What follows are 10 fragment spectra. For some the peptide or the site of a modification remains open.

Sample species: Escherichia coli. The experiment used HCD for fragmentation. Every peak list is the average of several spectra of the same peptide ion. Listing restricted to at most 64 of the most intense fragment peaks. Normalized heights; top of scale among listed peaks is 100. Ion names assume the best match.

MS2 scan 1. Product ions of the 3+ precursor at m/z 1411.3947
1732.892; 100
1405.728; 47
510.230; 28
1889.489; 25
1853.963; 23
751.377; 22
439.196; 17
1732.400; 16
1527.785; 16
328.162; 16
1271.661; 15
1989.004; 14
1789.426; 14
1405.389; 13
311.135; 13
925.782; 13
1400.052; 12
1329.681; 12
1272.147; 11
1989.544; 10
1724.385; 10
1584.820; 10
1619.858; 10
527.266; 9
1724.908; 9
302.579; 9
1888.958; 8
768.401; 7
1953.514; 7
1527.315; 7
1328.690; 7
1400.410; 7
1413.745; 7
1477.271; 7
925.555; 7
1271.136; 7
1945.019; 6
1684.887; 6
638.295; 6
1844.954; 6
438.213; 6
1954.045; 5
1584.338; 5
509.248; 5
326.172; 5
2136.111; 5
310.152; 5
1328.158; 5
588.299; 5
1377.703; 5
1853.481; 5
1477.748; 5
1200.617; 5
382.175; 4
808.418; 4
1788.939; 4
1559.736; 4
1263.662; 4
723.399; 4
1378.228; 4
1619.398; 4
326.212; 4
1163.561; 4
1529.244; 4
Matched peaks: 1559.736 y15, 1271.661 y24++, 1328.158 y25++, 1377.703 y26++, 1477.271 y28++, 1527.785 y29++, 1584.338 y30++, 1619.858 y31++, 1732.892 y33++, 1789.426 y34++, 1853.481 y35++, 1888.958 y36++, 328.162 b3, 527.266 b5, 768.401 b7, 1724.385 y33-NH3++, 1844.954 y35-NH3++, 310.152 b3-H2O, 311.135 b3-NH3, 438.213 b4-H2O, 439.196 b4-NH3, 509.248 b5-H2O, 510.230 b5-NH3, 638.295 b6-NH3, 751.377 b7-NH3, 1272.147 b24-NH3++, 1328.690 b25-NH3++, 1405.389 precursor-H2O+++, 1405.728 precursor-NH3+++, 1378.228 y26++ iso1, 1477.748 y28++ iso1, 1584.820 y30++ iso1, 1724.908 y33-NH3++ iso1, 1889.489 y36++ iso1
Putative peptide: QQAQAQLPEAITQAVIGRPINFQGLGGDEAN[+0.9840]TQAQGILER, 0.55; QQAQAQLPEAITQAVIGRPIN[+0.9840]FQGLGGDEANTQAQGILER, 0.30
The doubt is over which residue is modified.

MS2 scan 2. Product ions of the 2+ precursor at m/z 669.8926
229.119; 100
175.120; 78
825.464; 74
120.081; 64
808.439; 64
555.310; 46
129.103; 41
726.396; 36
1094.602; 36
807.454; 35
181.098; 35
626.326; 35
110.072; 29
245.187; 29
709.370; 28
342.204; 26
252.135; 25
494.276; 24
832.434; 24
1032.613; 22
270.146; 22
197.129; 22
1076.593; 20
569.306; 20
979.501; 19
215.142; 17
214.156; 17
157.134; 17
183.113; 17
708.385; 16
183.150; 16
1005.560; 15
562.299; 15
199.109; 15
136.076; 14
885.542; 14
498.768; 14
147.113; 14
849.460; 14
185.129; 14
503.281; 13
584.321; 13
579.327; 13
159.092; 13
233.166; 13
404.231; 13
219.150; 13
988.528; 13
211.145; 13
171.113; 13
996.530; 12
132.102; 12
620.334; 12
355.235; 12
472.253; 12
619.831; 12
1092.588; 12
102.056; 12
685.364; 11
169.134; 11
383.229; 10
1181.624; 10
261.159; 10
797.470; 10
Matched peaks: 132.102 y1, 245.187 y2, 579.327 b5, 726.396 b6, 825.464 b7, 1094.602 b10, 562.299 b5-NH3, 708.385 b6-H2O, 709.370 b6-NH3, 807.454 b7-H2O, 808.439 b7-NH3, 404.231 b7-H2O++, 1005.560 b9-H2O, 503.281 b9-H2O++, 1076.593 b10-H2O, 214.156 a2, 797.470 a7, 252.135 int. PTA-H2O, 270.146 int. PTA, 383.229 int. PTAI, 110.072 imm(H), 120.081 imm(F)
Putative peptide: QISLHFVPTAIL, 0.90

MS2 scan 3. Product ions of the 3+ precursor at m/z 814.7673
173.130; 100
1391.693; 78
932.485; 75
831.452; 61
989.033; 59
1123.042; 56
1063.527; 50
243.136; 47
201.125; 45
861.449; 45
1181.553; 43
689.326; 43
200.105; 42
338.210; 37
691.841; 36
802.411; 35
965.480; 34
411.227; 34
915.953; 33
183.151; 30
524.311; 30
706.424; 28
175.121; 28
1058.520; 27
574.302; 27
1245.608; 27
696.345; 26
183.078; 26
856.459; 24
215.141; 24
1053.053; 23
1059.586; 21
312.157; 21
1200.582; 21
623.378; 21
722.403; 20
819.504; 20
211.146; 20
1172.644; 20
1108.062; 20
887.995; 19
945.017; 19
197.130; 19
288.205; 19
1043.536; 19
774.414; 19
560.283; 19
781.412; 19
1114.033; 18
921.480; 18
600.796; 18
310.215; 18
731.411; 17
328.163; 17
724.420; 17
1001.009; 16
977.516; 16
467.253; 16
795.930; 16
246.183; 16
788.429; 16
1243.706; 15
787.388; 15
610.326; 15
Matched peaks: 246.183 y2, 1059.586 y9, 1243.706 y11, 731.411 y13++, 795.930 y14++, 831.452 y15++, 887.995 y16++, 945.017 y17++, 1053.053 y19++, 338.210 b3, 467.253 b4, 781.412 b7, 722.403 y13-H2O++, 197.130 a2, 310.215 a3
Putative peptide: Q[-17.0265]LLESNIAEFAALQATREDIVK, 0.99

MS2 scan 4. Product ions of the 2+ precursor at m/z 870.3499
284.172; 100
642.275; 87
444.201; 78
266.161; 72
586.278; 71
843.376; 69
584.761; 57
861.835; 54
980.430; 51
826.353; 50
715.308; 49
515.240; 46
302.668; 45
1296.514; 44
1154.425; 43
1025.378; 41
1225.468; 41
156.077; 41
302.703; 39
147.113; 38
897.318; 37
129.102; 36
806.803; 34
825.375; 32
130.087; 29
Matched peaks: 147.113 y1, 284.172 y2, 444.201 y3, 515.240 y4, 586.278 y5, 715.308 y6, 843.376 y7, 980.430 y8, 584.761 y10++, 642.275 y11++, 897.318 b8, 1025.378 b9, 1154.425 b10, 1225.468 b11, 1296.514 b12, 129.102 y1-H2O, 130.087 y1-NH3, 266.161 y2-H2O, 825.375 y7-H2O, 826.353 y7-NH3, 861.835 precursor-NH3++
Putative peptide: Q[-17.0265]ETDDTSHQEAAC[+57.0215]HK, 0.99

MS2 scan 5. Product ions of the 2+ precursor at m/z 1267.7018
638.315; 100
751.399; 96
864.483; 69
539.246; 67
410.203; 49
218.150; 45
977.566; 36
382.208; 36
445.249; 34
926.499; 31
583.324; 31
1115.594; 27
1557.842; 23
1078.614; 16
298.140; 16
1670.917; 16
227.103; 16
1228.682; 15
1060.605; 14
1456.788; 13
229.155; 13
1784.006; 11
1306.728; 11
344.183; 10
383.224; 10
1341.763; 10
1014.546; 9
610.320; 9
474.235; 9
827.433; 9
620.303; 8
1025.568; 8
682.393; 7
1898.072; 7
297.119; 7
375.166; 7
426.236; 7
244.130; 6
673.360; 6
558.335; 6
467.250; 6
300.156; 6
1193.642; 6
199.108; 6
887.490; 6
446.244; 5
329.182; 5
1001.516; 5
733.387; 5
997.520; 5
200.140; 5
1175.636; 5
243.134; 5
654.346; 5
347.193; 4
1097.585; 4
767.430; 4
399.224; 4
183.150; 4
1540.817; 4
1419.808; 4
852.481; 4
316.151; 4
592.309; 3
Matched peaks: 218.150 y2, 347.193 y3, 1014.546 y9, 1115.594 y10, 1228.682 y11, 1341.763 y12, 1456.788 y13, 1557.842 y14, 1670.917 y15, 1784.006 y16, 297.119 b3, 410.203 b4, 539.246 b5, 638.315 b6, 751.399 b7, 864.483 b8, 977.566 b9, 1078.614 b10, 1193.642 b11, 1306.728 b12, 1419.808 b13, 200.140 y2-H2O, 329.182 y3-H2O, 426.236 y4-H2O, 654.346 y6-H2O, 767.430 y7-H2O, 997.520 y9-NH3, 1097.585 y10-H2O, 1540.817 y14-NH3, 620.303 b6-H2O, 733.387 b7-H2O, 1060.605 b10-H2O, 1175.636 b11-H2O, 382.208 a4, 610.320 a6, 199.108 int. PE-CO, 227.103 int. PE, 243.134 int. IE, 298.140 int. PEA, 300.156 int. GIE, 399.224 int. GIEV
Putative peptide: Q[-17.0265]QGIEVLLLTDLLTQTLDIPEAK, 0.99

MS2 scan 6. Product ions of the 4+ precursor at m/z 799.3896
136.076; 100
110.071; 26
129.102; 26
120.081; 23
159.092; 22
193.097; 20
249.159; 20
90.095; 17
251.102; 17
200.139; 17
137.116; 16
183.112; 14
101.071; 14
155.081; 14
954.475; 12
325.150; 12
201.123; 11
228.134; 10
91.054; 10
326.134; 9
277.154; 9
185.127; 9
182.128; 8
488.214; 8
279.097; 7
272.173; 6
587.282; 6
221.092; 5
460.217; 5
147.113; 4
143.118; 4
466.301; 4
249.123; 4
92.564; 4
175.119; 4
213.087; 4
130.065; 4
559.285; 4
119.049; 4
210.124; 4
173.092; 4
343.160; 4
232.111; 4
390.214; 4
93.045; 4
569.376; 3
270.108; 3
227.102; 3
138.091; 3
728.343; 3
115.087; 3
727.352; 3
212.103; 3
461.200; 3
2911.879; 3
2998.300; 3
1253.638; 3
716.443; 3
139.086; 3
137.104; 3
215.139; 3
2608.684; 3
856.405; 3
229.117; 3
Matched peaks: 147.113 y1, 390.214 y3, 727.352 y6, 954.475 y8, 1253.638 y10, 228.134 b2, 343.160 b3, 129.102 y1-H2O, 210.124 b2-H2O, 325.150 b3-H2O, 326.134 b3-NH3, 488.214 b4-H2O, 587.282 b5-H2O, 101.071 a1, 200.139 a2, 155.081 int. PG, 213.087 int. PD, 232.111 int. CK, 251.102 int. DY-CO, 279.097 int. DY, 110.071 imm(H), 136.076 imm(Y), 159.092 imm(W)
Putative peptide: QVDYVPGTPCKPDQQN[+0.9840]GIWIVQAHEWGK, 0.90

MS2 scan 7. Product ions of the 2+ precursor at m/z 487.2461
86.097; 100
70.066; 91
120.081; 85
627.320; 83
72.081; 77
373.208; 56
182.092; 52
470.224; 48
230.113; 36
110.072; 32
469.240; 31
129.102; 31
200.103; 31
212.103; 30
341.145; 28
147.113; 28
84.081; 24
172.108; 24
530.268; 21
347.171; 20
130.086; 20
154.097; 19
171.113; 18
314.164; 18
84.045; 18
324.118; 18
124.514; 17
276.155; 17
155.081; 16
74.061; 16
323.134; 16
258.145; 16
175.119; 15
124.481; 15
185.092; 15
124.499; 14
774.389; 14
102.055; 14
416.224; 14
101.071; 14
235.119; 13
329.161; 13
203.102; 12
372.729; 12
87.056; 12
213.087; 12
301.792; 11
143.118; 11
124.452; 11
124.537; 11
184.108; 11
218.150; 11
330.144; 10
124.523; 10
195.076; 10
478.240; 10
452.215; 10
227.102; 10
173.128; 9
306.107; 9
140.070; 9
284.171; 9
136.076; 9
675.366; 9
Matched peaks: 175.119 y1, 416.224 y4, 530.268 y5, 627.320 y6, 314.164 y6++, 774.389 y7, 200.103 b2, 347.171 b3, 182.092 b2-H2O, 329.161 b3-H2O, 330.144 b3-NH3, 101.071 a1, 172.108 a2, 478.240 precursor-H2O++, 70.066 imm(P), 84.045 imm(Q-NH3), 87.056 imm(N), 120.081 imm(F)
Putative peptide: QAFPNGSPR, 0.99

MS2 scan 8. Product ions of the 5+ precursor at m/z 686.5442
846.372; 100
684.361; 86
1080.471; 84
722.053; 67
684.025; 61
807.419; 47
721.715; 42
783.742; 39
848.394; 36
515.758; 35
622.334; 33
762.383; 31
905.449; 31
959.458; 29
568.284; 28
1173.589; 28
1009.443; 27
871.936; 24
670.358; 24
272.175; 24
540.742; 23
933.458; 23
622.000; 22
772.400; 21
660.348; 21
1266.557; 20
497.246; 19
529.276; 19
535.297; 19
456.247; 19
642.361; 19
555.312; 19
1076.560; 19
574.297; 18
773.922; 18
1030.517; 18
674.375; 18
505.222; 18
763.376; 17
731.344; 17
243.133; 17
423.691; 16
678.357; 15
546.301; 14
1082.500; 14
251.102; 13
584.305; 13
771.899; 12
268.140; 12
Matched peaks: 933.458 y8, 1030.517 y9, 515.758 y9++, 622.000 y16+++, 660.348 y17+++, 684.025 y18+++, 721.715 y19+++, 783.742 y20+++, 807.419 y21+++, 497.246 b4, 568.284 b5, 731.344 b6, 846.372 b7, 423.691 b7++, 1009.443 b8, 505.222 b8++, 1080.471 b9, 540.742 b9++, 1266.557 b10, 773.922 y13-H2O++, 268.140 b2-NH3, 622.334 y16+++ iso1, 684.361 y18+++ iso1, 722.053 y19+++ iso1
Putative peptide: QRPDAYDYAWLADALDRLHKPEEAAAMRR, 0.85

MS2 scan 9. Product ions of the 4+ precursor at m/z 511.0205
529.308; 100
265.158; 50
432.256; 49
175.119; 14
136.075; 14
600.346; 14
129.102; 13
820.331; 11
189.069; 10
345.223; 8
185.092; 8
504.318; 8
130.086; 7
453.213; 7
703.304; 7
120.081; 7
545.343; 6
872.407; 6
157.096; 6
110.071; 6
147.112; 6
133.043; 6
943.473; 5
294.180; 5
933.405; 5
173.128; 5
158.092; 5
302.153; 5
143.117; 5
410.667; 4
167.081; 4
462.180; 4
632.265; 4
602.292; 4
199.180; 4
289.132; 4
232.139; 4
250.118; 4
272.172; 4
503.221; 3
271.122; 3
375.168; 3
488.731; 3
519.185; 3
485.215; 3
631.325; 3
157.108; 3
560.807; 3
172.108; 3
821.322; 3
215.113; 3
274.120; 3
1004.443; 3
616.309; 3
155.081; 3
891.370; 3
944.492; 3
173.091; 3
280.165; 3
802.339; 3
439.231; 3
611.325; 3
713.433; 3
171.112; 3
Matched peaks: 147.112 y1, 294.180 y2, 504.318 y4, 345.223 y6++, 560.807 y10++, 611.325 y11++, 129.102 y1-H2O, 130.086 y1-NH3, 503.221 b5-H2O, 602.292 b6-H2O, 172.108 a2, 120.081 imm(F), 136.075 imm(Y)
Putative peptide: QAGYTVVTTSSEQGKPLFK, 0.90

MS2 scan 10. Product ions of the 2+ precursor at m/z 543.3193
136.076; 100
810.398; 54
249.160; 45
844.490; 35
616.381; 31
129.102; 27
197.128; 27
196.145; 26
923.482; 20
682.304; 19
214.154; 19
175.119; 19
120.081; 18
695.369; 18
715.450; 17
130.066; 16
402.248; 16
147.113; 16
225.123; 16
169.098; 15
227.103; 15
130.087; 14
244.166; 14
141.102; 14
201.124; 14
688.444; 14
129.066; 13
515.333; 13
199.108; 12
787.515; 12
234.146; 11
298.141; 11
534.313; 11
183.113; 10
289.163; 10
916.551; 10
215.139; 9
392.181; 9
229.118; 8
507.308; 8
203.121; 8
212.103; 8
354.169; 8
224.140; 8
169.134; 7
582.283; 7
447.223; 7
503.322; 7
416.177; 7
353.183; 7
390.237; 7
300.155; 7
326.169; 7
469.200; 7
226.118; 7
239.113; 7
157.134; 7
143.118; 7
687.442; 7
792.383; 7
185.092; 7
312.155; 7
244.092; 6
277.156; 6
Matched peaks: 175.119 y1, 289.163 y3, 402.248 y4, 515.333 y5, 616.381 y6, 715.450 y7, 844.490 y8, 224.140 b2-H2O, 225.123 b2-NH3, 353.183 b3-H2O, 354.169 b3-NH3, 214.154 a2, 534.313 precursor-H2O++
Putative peptide: QIEVTIIGGR, 0.99